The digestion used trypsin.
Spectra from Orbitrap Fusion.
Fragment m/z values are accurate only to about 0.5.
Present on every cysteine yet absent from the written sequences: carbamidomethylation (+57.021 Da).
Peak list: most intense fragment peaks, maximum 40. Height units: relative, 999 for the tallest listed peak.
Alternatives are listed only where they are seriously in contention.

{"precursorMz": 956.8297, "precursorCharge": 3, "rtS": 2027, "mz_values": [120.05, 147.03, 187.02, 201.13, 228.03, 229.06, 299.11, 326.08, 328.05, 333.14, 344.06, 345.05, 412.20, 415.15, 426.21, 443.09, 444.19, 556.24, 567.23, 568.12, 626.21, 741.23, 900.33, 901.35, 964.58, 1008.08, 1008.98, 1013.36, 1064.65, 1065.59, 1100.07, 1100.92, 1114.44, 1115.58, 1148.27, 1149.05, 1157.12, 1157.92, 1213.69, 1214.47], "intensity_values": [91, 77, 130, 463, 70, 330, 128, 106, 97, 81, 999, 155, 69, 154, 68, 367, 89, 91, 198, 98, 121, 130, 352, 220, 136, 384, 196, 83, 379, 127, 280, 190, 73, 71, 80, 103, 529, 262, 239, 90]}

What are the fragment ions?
{"147.03": "y_1 +K", "333.14": "y_2 +W", "567.23": "y_4 +YA", "900.33": "y_7 +PHV", "1013.36": "y_8 +L", "1114.44": "y_9 +T", "964.58": "y_16++", "1008.08": "y_17++ +S", "1064.65": "y_18++ +L", "1100.07": "y_19++ +A", "1157.12": "y_20++ +N", "1213.69": "y_21++ +L", "229.06": "b_2 +DL", "344.06": "b_3 +D", "443.09": "b_4 +V", "556.24": "b_5 +L", "741.23": "b_7 +NA", "1148.27": "y_20-H2O++", "326.08": "b_3-H2O", "626.21": "b_12-H2O++", "201.13": "a_2", "415.15": "a_4", "444.19": "b_4 M+1", "568.12": "y_4 M+1", "901.35": "y_7 M+1"}

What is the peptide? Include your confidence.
{"DLDVLNALSNVDIDKETLPHVYAWK": "99%"}

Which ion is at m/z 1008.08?
The peak at m/z 1008.08 comes from y_17++, that is, the last 17 residues (SNVDIDKETLPHVYAWK), charge 2+.